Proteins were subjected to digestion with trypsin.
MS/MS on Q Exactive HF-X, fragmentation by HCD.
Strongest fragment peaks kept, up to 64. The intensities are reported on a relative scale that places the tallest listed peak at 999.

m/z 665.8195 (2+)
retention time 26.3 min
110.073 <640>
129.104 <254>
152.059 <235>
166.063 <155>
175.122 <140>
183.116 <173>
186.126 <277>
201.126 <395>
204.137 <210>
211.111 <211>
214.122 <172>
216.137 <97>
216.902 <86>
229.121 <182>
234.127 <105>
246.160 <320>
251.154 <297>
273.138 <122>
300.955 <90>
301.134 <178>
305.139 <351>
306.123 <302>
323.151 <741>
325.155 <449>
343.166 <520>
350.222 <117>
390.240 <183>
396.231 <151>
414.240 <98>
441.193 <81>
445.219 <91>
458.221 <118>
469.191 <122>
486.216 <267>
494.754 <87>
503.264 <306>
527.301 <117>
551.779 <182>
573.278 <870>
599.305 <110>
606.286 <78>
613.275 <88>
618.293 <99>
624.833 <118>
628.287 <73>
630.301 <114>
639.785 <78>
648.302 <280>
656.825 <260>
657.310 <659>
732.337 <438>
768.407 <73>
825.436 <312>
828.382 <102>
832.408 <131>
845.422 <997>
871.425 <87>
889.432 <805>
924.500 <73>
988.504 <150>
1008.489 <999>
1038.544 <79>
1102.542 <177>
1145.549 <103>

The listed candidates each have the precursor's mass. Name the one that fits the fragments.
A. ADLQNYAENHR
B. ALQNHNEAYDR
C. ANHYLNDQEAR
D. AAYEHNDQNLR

Result: C, ANHYLNDQEAR. Matches (b and y ions) = 2 for A, 2 for B, 13 for C and 2 for D.

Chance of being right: 99%
Matched peaks:
  175.122 y1+
  246.160 y2+
  503.264 y4+
  618.293 y5+
  732.337 y6+
  845.422 y7+
  1008.489 y8+
  1145.549 y9+
  573.278 y9++
  630.301 y10++
  323.151 b3+
  486.216 b4+
  599.305 b5+
  828.382 b7+
  301.134 y5-NH3++
  305.139 b3-H2O+
  306.123 b3-NH3+
  469.191 b4-NH3+
  458.221 a4+
  657.310 prec-NH3++
  110.073 immonium H
Probable co-eluting peptide: EVNVGSM[Oxidation]AHSVGK [z=2] - y2+ 204.137, b2+ 229.121, b3+ 343.166, y4+ 390.240, y5+ 527.301, y8+ 832.408, y9+ 889.432, y10+ 988.504, y11+ 1102.542